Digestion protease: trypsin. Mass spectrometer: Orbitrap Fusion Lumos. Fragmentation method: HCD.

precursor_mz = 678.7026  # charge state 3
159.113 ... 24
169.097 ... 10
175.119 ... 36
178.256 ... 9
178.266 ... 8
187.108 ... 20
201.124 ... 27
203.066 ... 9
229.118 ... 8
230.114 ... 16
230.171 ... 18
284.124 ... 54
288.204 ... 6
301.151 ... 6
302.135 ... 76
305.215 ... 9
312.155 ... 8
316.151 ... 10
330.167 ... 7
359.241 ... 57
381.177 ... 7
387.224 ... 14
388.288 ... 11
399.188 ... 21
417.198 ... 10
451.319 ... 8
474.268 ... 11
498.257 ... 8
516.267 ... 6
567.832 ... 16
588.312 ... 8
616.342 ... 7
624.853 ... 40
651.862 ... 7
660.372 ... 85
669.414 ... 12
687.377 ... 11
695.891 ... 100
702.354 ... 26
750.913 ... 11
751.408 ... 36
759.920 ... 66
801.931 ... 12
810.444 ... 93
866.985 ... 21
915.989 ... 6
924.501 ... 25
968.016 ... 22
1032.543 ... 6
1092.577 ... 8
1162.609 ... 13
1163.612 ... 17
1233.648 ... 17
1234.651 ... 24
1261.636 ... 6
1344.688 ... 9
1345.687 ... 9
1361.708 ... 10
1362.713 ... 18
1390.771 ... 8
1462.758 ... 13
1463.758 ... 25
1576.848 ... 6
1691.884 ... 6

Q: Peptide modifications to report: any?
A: Yes, namely a TMTpro tag on K10.

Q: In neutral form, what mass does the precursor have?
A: M = (m/z − 1.00728) × 3 = 2033.086 Da.

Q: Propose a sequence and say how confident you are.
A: VSDLTQAANK[TMTpro]NNDALR
Chance of being right: 99%

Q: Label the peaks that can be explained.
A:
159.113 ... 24 a2
169.097 ... 10 b2-H2O
175.119 ... 36 y1
178.256 ... 9 unknown
178.266 ... 8 unknown
187.108 ... 20 b2
201.124 ... 27 int(DL-CO)
203.066 ... 9 int(SD)
229.118 ... 8 int(DL)
230.114 ... 16 int(TQ)
230.171 ... 18 unknown
284.124 ... 54 b3-H2O
288.204 ... 6 y2
301.151 ... 6 int(TQA)
302.135 ... 76 b3
305.215 ... 9 tag ion
312.155 ... 8 int(DLT-H2O)
316.151 ... 10 int(SDL)
330.167 ... 7 int(DLT)
359.241 ... 57 y3
381.177 ... 7 unknown
387.224 ... 14 unknown
388.288 ... 11 unknown
399.188 ... 21 unknown
417.198 ... 10 int(SDLT)
451.319 ... 8 unknown
474.268 ... 11 y4
498.257 ... 8 b5-H2O
516.267 ... 6 b5
567.832 ... 16 y7++
588.312 ... 8 y5
616.342 ... 7 y8-NH3++
624.853 ... 40 y8++
651.862 ... 7 y9-NH3++
660.372 ... 85 y9++
669.414 ... 12 unknown
687.377 ... 11 y10-NH3++
695.891 ... 100 y10++
702.354 ... 26 y6
750.913 ... 11 y11-H2O++
751.408 ... 36 y11-NH3++
759.920 ... 66 y11++
801.931 ... 12 y12-NH3++
810.444 ... 93 y12++
866.985 ... 21 y13++
915.989 ... 6 y14-NH3++
924.501 ... 25 y14++
968.016 ... 22 y15++
1032.543 ... 6 unknown
1092.577 ... 8 unknown
1162.609 ... 13 unknown
1163.612 ... 17 unknown
1233.648 ... 17 unknown
1234.651 ... 24 unknown
1261.636 ... 6 unknown
1344.688 ... 9 unknown
1345.687 ... 9 unknown
1361.708 ... 10 unknown
1362.713 ... 18 unknown
1390.771 ... 8 y10
1462.758 ... 13 unknown
1463.758 ... 25 unknown
1576.848 ... 6 unknown
1691.884 ... 6 unknown

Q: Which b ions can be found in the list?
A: b2, b3 and b5.

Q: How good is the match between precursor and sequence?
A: The m/z should be 678.7015 in theory, so the error is +1.6 ppm.

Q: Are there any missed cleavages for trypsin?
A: The peptide has 1, after K10.

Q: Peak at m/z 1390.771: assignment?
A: For m/z 1390.771, the assignment is y10: the last 10 residues (AANKNNDALR), charge 1+.